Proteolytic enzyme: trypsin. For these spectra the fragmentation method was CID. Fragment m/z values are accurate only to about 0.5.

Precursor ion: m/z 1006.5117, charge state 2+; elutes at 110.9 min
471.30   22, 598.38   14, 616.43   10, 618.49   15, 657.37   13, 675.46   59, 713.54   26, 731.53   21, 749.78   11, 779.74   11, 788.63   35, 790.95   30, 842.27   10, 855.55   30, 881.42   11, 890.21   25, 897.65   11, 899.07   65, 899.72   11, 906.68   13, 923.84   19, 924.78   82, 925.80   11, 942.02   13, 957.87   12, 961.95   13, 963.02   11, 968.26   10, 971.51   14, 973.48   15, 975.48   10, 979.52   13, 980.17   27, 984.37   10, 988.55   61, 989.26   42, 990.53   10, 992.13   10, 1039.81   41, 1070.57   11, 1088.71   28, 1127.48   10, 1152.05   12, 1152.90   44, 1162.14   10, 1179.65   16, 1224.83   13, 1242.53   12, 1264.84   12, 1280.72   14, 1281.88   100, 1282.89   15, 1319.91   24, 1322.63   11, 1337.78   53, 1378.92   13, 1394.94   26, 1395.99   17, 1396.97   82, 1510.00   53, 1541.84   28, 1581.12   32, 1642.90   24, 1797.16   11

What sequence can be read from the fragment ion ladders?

Precursor m/z = 1006.5117, charge = 2+, neutral mass = 2011.009 Da.

y-ion ladder, read starting at the C-terminus, from H2O plus a proton (19.018):
y? 471.30: +452.28 = an unassigned stretch
y? 618.49: +147.19 = F
y? 675.46: +56.97 = G
y? 788.63: +113.17 = L/I
y? 924.78: +136.15 = an unassigned stretch
y? 1039.81: +115.03 = D
y? 1152.90: +113.09 = L/I
y? 1281.88: +128.98 = E
y? 1396.97: +115.09 = D
y? 1510.00: +113.03 = L/I
y? 1581.12: +71.12 = A
y? 1797.16: +216.04 = a gap (could be D + T, or E + S, in either order)
Delta mass, final y ion to intact peptide (MH+): 214.86 = a gap (could be K/Q + S, or N + T, in either order)

Stepping through the b ions from the N-terminus, beginning from a proton (1.007):
b? 616.43: +615.42 = an unassigned stretch
b? 731.53: +115.10 = D
b? 973.48: +241.95 = a gap (could be E + L/I, or K/Q + N, in either order)
b? 1088.71: +115.23 = D
b? 1224.83: +136.12 = an unassigned stretch
b? 1337.78: +112.95 = L/I
b? 1394.94: +57.16 = G
b? 1541.84: +146.90 = F
b? 1642.90: +101.06 = T
Remaining mass between the last b ion and MH+ - H2O: 351.11 = an unassigned stretch

Combined: [214.86 Da][216.04 Da]ALDELD[136.12 Da]LGFT[351.11 Da]. These steps give only the mass of each gap. Leu and Ile weigh the same, so both are written L.

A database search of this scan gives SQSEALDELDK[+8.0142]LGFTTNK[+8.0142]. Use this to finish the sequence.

214.86 Da is SQ, whose residues add up to 215.091.
216.04 Da is SE, whose residues add up to 216.075.
136.12 Da is K[+8.0142], whose residues add up to 136.109.
351.11 Da is TNK[+8.0142], whose residues add up to 351.200.
Peptide mass: 2011.008 Da (calculated).

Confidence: very strong, 99%
Peak labels: 471.30 y4, 618.49 y5, 675.46 y6, 788.63 y7, 924.78 y8, 1039.81 y9, 1152.90 y10, 1281.88 y11, 1396.97 y12, 1510.00 y13, 1581.12 y14, 790.95 y14^2, 855.55 y15^2, 1797.16 y16, 899.07 y16^2, 616.43 b6, 731.53 b7, 973.48 b9, 1088.71 b10, 1224.83 b11, 1337.78 b12, 1394.94 b13, 1541.84 b14, 1642.90 b15, 906.68 y8-H2O, 1264.84 y11-NH3, 1378.92 y12-H2O, 598.38 b6-H2O, 713.54 b7-H2O, 1070.57 b10-H2O, 1319.91 b12-H2O, 925.80 y8 iso1, 1282.89 y11 iso1, 1395.99 b13 iso1